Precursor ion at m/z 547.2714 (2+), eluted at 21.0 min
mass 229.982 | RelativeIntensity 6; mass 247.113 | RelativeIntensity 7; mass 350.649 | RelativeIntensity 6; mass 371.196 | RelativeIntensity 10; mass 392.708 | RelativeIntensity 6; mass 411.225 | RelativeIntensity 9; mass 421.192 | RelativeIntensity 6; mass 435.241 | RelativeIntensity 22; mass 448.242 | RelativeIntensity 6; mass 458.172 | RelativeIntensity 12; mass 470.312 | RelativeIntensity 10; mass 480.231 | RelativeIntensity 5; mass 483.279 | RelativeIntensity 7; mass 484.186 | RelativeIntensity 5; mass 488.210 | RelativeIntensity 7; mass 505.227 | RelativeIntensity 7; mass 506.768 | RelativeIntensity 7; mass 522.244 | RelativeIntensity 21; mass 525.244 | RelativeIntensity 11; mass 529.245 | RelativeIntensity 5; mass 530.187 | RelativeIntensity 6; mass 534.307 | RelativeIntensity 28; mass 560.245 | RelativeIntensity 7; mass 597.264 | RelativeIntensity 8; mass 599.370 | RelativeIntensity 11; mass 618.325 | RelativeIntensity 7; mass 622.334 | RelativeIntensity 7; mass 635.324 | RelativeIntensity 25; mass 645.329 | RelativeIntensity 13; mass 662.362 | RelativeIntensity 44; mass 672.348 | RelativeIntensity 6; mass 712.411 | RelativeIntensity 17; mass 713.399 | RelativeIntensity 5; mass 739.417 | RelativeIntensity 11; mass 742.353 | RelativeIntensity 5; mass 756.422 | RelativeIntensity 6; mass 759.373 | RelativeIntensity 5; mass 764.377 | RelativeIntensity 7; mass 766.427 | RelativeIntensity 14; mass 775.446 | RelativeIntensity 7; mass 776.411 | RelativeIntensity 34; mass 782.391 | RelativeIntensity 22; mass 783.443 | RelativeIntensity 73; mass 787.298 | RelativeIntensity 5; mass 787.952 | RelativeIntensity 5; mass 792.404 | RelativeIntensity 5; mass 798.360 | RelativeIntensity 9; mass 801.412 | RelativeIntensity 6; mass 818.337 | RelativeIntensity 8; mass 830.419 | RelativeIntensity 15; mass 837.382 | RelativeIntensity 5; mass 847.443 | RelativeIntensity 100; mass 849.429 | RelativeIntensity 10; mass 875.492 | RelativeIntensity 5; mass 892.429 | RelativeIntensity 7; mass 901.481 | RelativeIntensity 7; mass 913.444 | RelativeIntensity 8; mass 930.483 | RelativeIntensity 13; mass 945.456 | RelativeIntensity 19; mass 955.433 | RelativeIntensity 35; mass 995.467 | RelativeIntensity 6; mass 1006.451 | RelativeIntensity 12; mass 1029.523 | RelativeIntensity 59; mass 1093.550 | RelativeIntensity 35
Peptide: VM[Oxidation]ANQVM[Oxidation]LR (confident)
Modifications: oxidation on M2 and oxidation on M7 | Formula: C44H80N14O14S2 | Precursor neutral mass: 1092.528 Da | Order taken from the database: V1-M2, M7-R9
Fragment ions: 247.113 is b2 | 435.241 is y3 | 470.312 is y4-CH4SO | 534.307 is y4 | 560.245 is b5 | 645.329 is y5-NH3 | 662.362 is y5 | 712.411 is y6-CH4SO | 742.353 is b7-CH4SO | 759.373 is y6-NH3 | 776.411 is y6 | 783.443 is y7-CH4SO | 830.419 is y7-NH3 | 847.443 is y7 | 930.483 is y8-CH4SO | 1093.550 is parent

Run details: Cleavage enzyme: trypsin. Tandem mass spectra were obtained on timsTOF Pro.